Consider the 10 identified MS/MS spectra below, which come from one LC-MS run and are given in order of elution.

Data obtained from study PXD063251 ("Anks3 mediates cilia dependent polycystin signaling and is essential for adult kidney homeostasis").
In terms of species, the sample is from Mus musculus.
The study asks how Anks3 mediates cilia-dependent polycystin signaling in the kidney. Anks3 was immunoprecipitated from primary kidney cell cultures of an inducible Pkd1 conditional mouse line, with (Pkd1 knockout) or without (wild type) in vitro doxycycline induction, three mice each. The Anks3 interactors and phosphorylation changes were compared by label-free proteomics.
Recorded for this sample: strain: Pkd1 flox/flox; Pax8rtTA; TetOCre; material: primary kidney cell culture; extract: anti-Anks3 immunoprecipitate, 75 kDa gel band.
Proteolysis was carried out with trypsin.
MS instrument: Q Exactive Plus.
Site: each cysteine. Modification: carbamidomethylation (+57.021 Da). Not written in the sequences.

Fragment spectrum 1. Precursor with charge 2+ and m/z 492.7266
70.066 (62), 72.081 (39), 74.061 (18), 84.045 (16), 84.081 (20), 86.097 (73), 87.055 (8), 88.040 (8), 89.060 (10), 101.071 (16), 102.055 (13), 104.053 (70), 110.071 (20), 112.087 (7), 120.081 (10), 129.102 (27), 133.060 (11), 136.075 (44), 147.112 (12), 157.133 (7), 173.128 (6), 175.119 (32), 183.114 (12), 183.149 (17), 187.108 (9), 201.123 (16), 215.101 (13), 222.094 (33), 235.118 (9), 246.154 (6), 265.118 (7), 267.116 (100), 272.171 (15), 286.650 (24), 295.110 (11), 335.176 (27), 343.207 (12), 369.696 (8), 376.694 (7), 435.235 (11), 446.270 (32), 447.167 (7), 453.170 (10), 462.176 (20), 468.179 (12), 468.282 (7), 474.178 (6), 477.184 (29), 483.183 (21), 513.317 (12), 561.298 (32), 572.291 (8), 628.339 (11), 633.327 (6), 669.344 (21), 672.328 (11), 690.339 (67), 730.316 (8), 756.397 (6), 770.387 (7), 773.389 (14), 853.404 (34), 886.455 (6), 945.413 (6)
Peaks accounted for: 72.081: imm. V | 74.061: imm. T | 84.045: imm. E-H2O | 88.040: imm. D | 102.055: imm. E | 104.053: imm. M | 112.087: imm. R-NH3 | 136.075: imm. Y | 175.119: y1 | 246.154: y2 | 267.116: a2 | 295.110: b2 | 446.270: y4 | 561.298: y5 | 672.328: y6-H2O | 690.339: y6 | 853.404: y7
ID: MYEDTVAR
Estimated confidence: 99%

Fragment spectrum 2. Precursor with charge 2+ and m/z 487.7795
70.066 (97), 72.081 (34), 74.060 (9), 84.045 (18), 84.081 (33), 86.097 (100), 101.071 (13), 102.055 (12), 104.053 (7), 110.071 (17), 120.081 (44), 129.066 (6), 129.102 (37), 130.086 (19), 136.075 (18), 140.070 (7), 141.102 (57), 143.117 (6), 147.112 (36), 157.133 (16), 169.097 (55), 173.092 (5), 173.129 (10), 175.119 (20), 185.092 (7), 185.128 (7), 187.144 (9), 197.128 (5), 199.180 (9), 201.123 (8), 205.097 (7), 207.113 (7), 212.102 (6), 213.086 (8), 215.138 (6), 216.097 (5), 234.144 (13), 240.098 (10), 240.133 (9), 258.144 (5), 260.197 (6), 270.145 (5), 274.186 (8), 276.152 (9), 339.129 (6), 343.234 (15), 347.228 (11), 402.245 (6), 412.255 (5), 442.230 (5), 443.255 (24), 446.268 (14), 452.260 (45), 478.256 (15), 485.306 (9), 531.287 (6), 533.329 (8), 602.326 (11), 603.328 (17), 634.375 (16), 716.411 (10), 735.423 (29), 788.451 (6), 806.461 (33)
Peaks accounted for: 70.066: imm. P | 72.081: imm. V | 74.060: imm. T | 84.081: imm. K-NH3 | 86.097: imm. L/I | 129.102: y1-H2O | 130.086: y1-NH3 | 141.102: a2 | 147.112: y1 | 169.097: b2 | 173.092: AT internal | 173.129: LS-CO internal | 201.123: LS internal | 234.144: y2 | 240.133: b3 | 270.145: PAT internal | 347.228: y3 | 442.230: b5 | 443.255: y9-H2O 2+ | 452.260: y9 2+ | 533.329: y5 | 634.375: y6 | 735.423: y7 | 788.451: y8-H2O | 806.461: y8
ID: APATTSVLSK
Estimated confidence: 99%

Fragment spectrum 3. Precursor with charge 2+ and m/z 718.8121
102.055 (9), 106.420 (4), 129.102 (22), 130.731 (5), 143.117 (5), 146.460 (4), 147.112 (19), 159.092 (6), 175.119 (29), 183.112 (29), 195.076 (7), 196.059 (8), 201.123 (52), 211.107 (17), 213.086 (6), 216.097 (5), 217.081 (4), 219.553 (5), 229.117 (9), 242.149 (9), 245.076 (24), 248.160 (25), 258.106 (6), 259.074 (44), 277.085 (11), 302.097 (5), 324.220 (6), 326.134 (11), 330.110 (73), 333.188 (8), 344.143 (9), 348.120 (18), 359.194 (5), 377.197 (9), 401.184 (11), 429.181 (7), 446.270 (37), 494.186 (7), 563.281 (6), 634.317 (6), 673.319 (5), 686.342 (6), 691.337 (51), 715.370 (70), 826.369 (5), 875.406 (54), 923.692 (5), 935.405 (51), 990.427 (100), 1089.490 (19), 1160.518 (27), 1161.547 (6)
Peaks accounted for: 102.055: a1 | 175.119: y1 | 201.123: DL-CO internal | 213.086: b2-CH4SO | 229.117: DL internal | 259.074: b2-H2O | 277.085: b2 | 330.110: b3-H2O | 333.188: y3 | 348.120: b3 | 429.181: b4-H2O | 446.270: y4 | 715.370: y7 | 875.406: y8 | 990.427: y9 | 1089.490: y10 | 1160.518: y11
ID: EM[+15.9949]AVDCPGDLGTR
Estimated confidence: 99%

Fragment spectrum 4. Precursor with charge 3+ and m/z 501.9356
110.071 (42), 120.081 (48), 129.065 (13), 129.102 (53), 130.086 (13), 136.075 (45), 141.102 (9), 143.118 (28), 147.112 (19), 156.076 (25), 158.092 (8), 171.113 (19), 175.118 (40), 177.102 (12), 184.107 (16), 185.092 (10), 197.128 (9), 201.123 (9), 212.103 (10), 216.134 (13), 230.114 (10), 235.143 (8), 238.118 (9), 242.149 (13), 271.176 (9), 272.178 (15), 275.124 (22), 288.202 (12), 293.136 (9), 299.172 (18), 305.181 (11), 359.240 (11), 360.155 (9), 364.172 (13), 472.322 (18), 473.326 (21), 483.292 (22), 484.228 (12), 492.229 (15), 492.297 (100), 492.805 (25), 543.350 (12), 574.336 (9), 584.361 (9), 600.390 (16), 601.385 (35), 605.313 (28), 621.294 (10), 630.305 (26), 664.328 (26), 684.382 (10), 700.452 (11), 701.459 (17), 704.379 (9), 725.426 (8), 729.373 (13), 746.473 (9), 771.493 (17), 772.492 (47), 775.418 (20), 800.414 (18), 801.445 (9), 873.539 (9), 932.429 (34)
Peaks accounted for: 158.092: y1-NH3 | 175.118: y1 | 242.149: b2 | 271.176: a3 | 288.202: y2 | 299.172: b3 | 483.292: b5
ID: QLGAISQGM[+15.9949]SVQLR
Estimated confidence: 90%

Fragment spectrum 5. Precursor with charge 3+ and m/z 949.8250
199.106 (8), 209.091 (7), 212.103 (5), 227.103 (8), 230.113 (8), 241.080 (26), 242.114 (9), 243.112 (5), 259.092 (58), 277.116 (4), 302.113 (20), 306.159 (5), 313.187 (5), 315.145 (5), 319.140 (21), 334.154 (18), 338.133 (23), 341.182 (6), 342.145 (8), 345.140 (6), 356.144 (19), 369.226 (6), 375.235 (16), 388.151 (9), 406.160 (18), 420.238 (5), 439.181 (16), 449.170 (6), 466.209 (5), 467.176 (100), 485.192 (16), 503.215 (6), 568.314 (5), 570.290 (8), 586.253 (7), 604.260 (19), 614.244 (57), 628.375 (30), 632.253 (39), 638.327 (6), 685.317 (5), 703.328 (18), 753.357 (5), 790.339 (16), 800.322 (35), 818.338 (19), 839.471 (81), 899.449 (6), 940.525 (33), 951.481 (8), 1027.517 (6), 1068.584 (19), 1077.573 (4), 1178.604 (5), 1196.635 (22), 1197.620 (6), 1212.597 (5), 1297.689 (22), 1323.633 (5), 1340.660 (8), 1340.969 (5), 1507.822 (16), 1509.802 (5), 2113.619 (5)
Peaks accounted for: 242.114: b3-H2O | 341.182: b4-H2O | 345.140: TQD internal | 375.235: y3 | 420.238: y8 2+ | 568.314: PLTQQ internal | 570.290: b6-H2O | 628.375: y6 | 638.327: PVQANQ internal | 685.317: b7-H2O | 703.328: b7 | 839.471: y8 | 899.449: b9 | 940.525: y9 | 1027.517: b10 | 1068.584: y10 | 1178.604: y11-H2O | 1196.635: y11 | 1212.597: b12 | 1297.689: y12 | 1323.633: b13-NH3 | 1340.660: b13 | 1507.822: y14
ID: TGTVTQDPVQANQPLTQQTPNPGVSLR
Estimated confidence: 90%

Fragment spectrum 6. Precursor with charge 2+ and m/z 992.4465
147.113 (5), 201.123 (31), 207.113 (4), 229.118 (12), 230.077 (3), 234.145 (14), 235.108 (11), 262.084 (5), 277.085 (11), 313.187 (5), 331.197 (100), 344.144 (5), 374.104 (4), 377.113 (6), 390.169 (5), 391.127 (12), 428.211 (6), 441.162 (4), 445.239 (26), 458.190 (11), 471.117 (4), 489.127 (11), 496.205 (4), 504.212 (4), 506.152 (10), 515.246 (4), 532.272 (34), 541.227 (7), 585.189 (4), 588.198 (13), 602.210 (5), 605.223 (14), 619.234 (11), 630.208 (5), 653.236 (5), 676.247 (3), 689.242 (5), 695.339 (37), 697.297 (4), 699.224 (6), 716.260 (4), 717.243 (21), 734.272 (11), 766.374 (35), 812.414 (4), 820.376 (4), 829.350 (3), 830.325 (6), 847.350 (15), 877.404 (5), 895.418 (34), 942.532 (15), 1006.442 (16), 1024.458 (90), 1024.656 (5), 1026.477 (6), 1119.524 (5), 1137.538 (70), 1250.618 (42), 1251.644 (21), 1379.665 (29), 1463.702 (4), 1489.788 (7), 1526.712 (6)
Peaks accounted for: 147.113: y1 | 201.123: a2 | 207.113: AY-CO internal | 229.118: b2 | 230.077: DN internal | 234.145: y2 | 235.108: AY internal | 262.084: NM[+15.9949] internal | 277.085: M[+15.9949]E internal | 313.187: y3-H2O | 331.197: y3 | 344.144: b3 | 377.113: DNM[+15.9949] internal | 390.169: M[+15.9949]EL internal | 391.127: NM[+15.9949]E internal | 428.211: y4-NH3 | 441.162: b4-NH3 | 445.239: y4 | 458.190: b4 | 504.212: y9-NH3 2+ | 506.152: DNM[+15.9949]E internal | 515.246: y5-NH3 | 532.272: y5 | 541.227: b5-CH4SO | 588.198: b5-NH3 | 605.223: b5 | 695.339: y6 | 716.260: b6-H2O | 717.243: b6-NH3 | 734.272: b6 | 766.374: y7 | 829.350: b7-H2O | 830.325: b7-NH3 | 847.350: b7 | 877.404: y8-H2O | 895.418: y8 | 1006.442: y9-H2O | 1024.458: y9 | 1119.524: y10-H2O | 1137.538: y10 | 1250.618: y11 | 1379.665: y12 | 1526.712: y13
ID: DLDNM[+15.9949]ELIEEAYSNPSK
Estimated confidence: 99%

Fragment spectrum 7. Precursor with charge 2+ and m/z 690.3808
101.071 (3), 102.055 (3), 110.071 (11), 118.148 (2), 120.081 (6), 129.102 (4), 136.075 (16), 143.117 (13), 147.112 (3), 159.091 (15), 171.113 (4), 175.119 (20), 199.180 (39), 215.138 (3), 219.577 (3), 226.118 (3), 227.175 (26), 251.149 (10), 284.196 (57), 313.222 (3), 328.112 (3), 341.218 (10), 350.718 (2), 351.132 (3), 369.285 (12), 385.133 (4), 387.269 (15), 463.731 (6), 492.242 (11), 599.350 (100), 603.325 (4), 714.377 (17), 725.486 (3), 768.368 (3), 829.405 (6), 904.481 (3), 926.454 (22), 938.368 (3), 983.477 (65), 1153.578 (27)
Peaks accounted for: 143.117: LG-CO internal | 171.113: LG internal | 175.119: y1 | 199.180: a2 | 227.175: b2 | 284.196: b3 | 328.112: PDD internal | 341.218: LGIG internal | 385.133: GPDD internal | 387.269: y3 | 463.731: y8 2+ | 492.242: y9 2+ | 599.350: y5 | 714.377: y6 | 829.405: y7 | 926.454: y8 | 983.477: y9 | 1153.578: y11
ID: ILGIGPDDPDLVR
Estimated confidence: 99%

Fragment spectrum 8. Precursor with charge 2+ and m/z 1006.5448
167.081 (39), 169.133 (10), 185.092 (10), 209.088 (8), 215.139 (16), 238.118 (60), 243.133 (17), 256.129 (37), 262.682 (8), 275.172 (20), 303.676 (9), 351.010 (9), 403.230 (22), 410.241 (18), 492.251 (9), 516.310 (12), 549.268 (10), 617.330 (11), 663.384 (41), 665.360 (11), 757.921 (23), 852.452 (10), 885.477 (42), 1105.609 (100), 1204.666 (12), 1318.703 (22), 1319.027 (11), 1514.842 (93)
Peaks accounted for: 167.081: PS-H2O internal | 185.092: PS internal | 215.139: a2 | 238.118: PSA-H2O internal | 243.133: b2 | 256.129: PSA internal | 275.172: y3 | 403.230: y4 | 410.241: PVNV internal | 516.310: y5 | 663.384: y6 | 757.921: y15 2+ | 885.477: y18 2+ | 1105.609: y11 | 1204.666: y12 | 1318.703: y13 | 1514.842: y15
ID: LEPSAPVNVGNTAVFLQAGK
Estimated confidence: 90%

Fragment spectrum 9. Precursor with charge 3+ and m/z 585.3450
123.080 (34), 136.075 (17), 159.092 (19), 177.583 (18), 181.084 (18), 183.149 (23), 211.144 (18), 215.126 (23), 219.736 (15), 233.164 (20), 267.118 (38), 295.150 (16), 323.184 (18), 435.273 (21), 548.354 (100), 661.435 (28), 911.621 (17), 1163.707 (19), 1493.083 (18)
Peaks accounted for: 183.149: a2 | 211.144: b2 | 435.273: y3 | 548.354: y4 | 661.435: y5
ID: LPTPIAGLDNTILFLR
Estimated confidence: 90%

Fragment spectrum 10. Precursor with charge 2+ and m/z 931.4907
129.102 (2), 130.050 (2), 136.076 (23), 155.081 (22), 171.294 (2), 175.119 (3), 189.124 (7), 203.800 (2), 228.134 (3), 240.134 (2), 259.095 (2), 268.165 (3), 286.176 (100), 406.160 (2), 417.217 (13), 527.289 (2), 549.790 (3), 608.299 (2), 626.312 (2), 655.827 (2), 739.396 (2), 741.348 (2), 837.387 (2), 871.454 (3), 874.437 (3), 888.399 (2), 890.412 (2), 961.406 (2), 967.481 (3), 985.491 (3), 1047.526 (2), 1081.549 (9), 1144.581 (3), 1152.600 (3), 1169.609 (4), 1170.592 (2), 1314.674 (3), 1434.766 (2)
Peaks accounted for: 136.076: imm. Y | 155.081: PG internal | 189.124: y2 | 228.134: b2 | 268.165: y3-H2O | 286.176: y3 | 417.217: y4 | 626.312: b6-NH3 | 739.396: b7-NH3 | 871.454: b8 | 967.481: b9-H2O | 985.491: b9 | 1081.549: b10-NH3 | 1152.600: b11-NH3 | 1169.609: b11 | 1314.674: b12-H2O
ID: QVLSNTLDNIAYIMPGL
Estimated confidence: 90%